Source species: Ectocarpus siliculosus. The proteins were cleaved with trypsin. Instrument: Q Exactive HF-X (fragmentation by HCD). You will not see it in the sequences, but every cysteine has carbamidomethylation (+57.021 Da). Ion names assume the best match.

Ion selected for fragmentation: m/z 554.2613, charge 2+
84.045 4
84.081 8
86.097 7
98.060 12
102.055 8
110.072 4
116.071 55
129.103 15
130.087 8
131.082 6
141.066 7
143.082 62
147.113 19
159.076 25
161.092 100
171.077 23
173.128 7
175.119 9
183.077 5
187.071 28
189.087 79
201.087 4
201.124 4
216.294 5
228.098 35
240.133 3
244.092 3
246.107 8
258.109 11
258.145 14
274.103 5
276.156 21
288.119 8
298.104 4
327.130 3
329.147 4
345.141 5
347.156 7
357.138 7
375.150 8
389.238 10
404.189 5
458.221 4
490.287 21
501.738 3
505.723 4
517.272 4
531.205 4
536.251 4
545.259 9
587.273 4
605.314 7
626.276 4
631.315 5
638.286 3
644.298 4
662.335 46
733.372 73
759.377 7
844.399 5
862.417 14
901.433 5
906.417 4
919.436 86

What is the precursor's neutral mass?
1106.508 Da, which is the difference m/z − 1.00728 multiplied by 2.

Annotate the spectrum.
84.05 is immonium E-H2O; 84.08 is immonium K-NH3; 86.10 is immonium L/I; 102.06 is immonium E; 129.10 is y1-H2O; 130.09 is y1-NH3; 131.08 is internal-TG-CO; 141.07 is internal-TG-H2O; 147.11 is y1; 159.08 is internal-TG; 161.09 is a2; 171.08 is b2-H2O; 183.08 is internal-EA-H2O; 187.07 is internal-GE; 189.09 is b2; 201.09 is internal-EA; 228.10 is b3-H2O; 244.09 is internal-AGD; 246.11 is b3; 258.11 is internal-GEA; 258.15 is y2-H2O; 274.10 is internal-GDT; 276.16 is y2; 288.12 is internal-TGE; 345.14 is internal-AGDT; 347.16 is a4; 357.14 is b4-H2O; 375.15 is b4; 389.24 is y3; 490.29 is y4; 501.74 is y10-H2O++; 545.26 is precursor-H2O++; 605.31 is y5; 662.34 is y6; 733.37 is y7; 844.40 is y8-H2O; 862.42 is y8; 901.43 is y9-H2O; 919.44 is y9

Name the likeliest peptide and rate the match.
- STGEAGDTIEK, 99%
Probable co-eluting peptide: VTM[Oxidation]QNLNDR [z=2] - 175.12 is y1; 201.12 is b2; 404.19 is y3; 517.27 is y4; 631.32 is y5; 759.38 is y6